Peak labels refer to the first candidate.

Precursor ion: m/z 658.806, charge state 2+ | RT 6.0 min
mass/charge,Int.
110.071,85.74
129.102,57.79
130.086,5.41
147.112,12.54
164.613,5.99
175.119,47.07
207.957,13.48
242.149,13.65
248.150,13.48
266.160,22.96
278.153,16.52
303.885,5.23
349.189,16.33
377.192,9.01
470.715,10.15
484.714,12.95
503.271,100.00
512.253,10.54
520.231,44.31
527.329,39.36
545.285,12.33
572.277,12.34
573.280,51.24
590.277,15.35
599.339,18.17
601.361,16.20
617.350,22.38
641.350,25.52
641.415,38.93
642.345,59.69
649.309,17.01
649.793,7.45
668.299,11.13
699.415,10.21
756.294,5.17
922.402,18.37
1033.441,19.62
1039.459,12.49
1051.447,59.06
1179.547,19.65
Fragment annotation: y1+ = 147.112 | y2+ = 278.153 | y3+ = 349.189 | y4+ = 512.253 | y5+ = 649.309 | y8+ = 922.402 | y9+ = 1051.447 | y10+ = 1179.547 | y10++ = 590.277 | b2+ = 266.160 | b6+ = 668.299 | b8++ = 484.714 | b9+ = 1039.459 | b9++ = 520.231 | y1-H2O+ = 129.102 | y1-NH3+ = 130.086 | y9-H2O+ = 1033.441 | b2-H2O+ = 248.150 | b3-H2O+ = 377.192 | parent-H2O++ = 649.793 | immonium H = 110.071
Suggested sequence: HKETGN[+0.9840]HYAMK
Probability: 0.98
Modifications: deamidation on N6; Calculated monoisotopic mass: 1315.5979 Da; Intensity explained: 49%; Protein match: cAMP-dependent protein kinase catalytic subunit alpha (PRKACA, P17612); Position in protein: 63-73; Observed mass: 1315.597 Da

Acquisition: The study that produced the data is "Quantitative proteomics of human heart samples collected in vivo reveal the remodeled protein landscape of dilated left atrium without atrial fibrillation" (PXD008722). Sample organism: Homo sapiens. Enzyme: trypsin. Instrument: Q Exactive; fragmentation: HCD.